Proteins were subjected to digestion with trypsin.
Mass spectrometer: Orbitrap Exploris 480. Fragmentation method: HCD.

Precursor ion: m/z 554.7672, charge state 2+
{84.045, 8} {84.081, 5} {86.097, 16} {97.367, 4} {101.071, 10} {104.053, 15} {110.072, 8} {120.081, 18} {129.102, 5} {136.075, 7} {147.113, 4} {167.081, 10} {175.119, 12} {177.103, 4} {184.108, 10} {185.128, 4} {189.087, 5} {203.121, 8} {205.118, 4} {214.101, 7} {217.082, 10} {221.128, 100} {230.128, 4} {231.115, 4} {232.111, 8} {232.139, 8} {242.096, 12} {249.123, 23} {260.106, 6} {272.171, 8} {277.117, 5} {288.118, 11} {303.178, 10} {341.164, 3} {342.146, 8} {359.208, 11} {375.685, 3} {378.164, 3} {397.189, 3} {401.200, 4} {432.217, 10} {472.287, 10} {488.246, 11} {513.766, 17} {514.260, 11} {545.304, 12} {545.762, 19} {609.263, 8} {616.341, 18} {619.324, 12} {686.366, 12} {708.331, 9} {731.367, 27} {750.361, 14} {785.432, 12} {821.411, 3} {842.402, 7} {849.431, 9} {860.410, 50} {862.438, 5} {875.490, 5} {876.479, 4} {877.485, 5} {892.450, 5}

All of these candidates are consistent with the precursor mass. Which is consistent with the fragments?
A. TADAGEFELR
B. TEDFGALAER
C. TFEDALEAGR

Choice C (TFEDALEAGR). Per candidate, the matched b and y ions number 3 for A, 2 for B and 10 for C.

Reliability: 0.99
Ions assigned: 84.05 imm E-H2O, 86.10 imm L/I, 120.08 imm F, 175.12 y1, 185.13 internal AL, 221.13 a2, 231.12 b2-H2O, 232.14 y2, 249.12 b2, 277.12 internal FE, 303.18 y3, 378.16 b3, 432.22 y4, 545.30 y5, 545.76 prec-H2O^2+, 616.34 y6, 731.37 y7, 842.40 y8-H2O, 860.41 y8
Probable second peptide in the scan: SEALVFDDGR/2 at m/z 554.77, with 217.08 b2, 288.12 b3, 401.20 b4, 609.26 y5, 708.33 y6, 821.41 y7, 892.45 y8